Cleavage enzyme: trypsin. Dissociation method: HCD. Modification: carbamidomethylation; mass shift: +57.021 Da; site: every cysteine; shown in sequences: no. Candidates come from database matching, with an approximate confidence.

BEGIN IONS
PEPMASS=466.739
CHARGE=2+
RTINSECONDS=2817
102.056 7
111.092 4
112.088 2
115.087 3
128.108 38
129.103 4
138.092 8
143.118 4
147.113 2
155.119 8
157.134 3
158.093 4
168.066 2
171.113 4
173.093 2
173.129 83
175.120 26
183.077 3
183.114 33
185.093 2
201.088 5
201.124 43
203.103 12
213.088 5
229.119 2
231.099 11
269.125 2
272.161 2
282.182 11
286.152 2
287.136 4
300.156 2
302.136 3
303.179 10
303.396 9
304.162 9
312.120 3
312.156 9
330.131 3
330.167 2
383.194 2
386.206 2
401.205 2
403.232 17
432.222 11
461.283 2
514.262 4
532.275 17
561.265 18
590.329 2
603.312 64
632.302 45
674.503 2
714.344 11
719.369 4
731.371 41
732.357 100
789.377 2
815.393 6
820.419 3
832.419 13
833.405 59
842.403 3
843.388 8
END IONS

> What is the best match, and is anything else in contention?
VTEAEVER (99%)

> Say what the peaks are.
| m/z | ion |
|---|---|
| 175.12 | y_1 |
| 304.16 | y_2 |
| 403.23 | y_3 |
| 532.28 | y_4 |
| 603.31 | y_5 |
| 732.36 | y_6 |
| 833.41 | y_7 |
| 201.12 | b_2 |
| 330.17 | b_3 |
| 401.21 | b_4 |
| 158.09 | y_1-NH3 |
| 286.15 | y_2-H2O |
| 287.14 | y_2-NH3 |
| 386.21 | y_3-NH3 |
| 514.26 | y_4-H2O |
| 714.34 | y_6-H2O |
| 815.39 | y_7-H2O |
| 183.11 | b_2-H2O |
| 312.16 | b_3-H2O |
| 383.19 | b_4-H2O |
| 173.13 | a_2 |
| 173.09 | internal-EA-CO |
| 183.08 | internal-EA-H2O |
| 201.09 | internal-EA |
| 203.10 | internal-TE-CO |
| 213.09 | internal-TE-H2O |
| 229.12 | internal-EV |
| 231.10 | internal-TE |
| 300.16 | internal-AEV |
| 302.14 | internal-TEA |
| 312.12 | internal-EAE-H2O |
| 330.13 | internal-EAE |
| 102.06 | immonium E |
| 112.09 | immonium R-NH3 |

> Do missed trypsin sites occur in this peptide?
Zero.

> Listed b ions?
b2, b3 and b4.

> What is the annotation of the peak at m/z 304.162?
You are looking at y_2 at m/z 304.162, which corresponds to the last 2 residues (ER), charge 1+.

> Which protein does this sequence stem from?
Mitochondrial-processing peptidase subunit beta (UQCR-C1, Q9VFF0), residues 373 to 380.